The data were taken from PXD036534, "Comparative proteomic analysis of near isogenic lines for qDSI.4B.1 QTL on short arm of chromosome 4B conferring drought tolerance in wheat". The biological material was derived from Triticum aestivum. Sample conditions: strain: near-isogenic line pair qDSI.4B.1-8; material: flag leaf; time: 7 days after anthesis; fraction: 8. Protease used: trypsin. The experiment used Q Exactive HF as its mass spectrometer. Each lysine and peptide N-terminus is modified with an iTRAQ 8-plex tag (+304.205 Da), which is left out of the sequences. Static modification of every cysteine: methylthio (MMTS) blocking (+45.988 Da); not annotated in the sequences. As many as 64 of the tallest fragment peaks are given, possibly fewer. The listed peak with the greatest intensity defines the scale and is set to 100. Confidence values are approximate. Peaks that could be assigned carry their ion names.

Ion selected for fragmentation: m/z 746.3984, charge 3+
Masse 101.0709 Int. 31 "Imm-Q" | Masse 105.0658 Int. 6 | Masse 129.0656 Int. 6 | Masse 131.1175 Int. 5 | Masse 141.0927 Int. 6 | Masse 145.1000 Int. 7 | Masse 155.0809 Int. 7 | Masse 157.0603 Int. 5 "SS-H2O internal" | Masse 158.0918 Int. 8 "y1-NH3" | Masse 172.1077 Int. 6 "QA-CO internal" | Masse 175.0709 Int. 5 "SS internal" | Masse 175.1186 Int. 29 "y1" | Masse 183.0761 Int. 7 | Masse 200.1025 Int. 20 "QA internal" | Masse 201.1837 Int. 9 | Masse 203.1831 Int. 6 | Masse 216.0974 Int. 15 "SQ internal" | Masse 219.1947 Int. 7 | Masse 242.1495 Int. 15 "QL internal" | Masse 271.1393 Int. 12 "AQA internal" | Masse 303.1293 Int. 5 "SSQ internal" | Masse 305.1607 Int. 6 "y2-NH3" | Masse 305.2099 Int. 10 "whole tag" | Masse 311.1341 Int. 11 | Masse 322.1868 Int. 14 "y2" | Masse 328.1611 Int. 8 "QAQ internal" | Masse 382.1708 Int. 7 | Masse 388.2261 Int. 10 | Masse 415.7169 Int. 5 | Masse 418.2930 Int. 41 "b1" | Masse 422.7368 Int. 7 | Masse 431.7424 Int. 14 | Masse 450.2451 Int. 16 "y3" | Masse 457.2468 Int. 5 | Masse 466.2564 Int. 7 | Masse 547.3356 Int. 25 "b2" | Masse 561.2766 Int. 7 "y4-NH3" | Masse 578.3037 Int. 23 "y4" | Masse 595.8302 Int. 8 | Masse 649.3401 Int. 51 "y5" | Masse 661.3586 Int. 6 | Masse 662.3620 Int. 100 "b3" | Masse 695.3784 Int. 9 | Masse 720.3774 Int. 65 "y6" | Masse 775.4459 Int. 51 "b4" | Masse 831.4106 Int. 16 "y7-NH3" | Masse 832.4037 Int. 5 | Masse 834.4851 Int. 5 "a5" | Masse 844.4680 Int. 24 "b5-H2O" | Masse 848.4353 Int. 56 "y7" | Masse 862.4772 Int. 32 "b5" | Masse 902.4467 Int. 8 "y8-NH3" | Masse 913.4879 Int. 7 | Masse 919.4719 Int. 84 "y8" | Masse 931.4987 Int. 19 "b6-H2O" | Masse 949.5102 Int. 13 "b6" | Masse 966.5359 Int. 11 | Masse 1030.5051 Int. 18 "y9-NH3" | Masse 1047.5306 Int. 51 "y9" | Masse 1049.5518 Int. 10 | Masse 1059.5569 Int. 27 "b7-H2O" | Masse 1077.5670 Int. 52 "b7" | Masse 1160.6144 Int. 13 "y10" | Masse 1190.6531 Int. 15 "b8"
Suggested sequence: IEDLSSQLQAQAAQQFR
Est. probability: 0.99
Chemical formula: C89[13C]7H157N28[15N]O32; Bond coverage: 16 of 16; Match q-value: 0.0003; Measured neutral mass: 2236.173 Da; Order taken from the database: none